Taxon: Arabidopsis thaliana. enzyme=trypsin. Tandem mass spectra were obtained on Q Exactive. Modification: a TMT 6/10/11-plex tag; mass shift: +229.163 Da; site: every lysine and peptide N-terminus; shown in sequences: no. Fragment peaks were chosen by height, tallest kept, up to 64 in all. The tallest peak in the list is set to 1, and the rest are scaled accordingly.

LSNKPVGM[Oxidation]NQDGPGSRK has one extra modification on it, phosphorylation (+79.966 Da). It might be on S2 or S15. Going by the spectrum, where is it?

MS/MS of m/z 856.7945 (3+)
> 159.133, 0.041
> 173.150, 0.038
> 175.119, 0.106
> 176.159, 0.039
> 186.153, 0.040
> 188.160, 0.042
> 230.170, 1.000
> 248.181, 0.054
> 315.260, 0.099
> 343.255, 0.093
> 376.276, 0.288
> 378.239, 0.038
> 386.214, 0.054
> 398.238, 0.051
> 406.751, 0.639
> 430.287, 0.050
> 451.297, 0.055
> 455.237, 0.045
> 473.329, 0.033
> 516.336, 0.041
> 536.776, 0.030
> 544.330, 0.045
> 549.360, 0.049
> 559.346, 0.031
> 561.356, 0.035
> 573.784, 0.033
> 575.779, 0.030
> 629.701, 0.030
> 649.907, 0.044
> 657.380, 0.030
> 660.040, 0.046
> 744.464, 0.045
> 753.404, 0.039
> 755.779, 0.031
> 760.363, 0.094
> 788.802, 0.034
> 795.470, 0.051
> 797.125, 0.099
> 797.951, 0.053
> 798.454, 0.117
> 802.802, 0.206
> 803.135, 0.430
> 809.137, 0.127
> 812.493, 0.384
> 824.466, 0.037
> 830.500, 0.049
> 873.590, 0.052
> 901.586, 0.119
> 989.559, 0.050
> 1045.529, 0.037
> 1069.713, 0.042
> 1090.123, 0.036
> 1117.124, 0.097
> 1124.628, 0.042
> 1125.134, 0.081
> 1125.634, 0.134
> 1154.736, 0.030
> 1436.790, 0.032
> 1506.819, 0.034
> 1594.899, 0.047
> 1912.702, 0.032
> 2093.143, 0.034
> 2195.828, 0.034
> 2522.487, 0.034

S15 carries the modification: LSNKPVGM[Oxidation]NQDGPGS[Phospho]RK. ion(s): b2 at 430.287, b4²⁺ at 451.297 and b4 at 901.586 | fits: S15 | does not fit: S2.

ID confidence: confident
Assignments:
230.170,whole tag
406.751,y6-H3PO4²⁺
812.493,y6-H3PO4
376.276,y1
901.586,b4
315.260,a1
343.255,b1
451.297,b4²⁺
873.590,a4
430.287,b2
549.360,b6²⁺
1594.899,b11-CH4SO
544.330,b3
516.336,a3
378.239,y5-H3PO4²⁺
1154.736,b7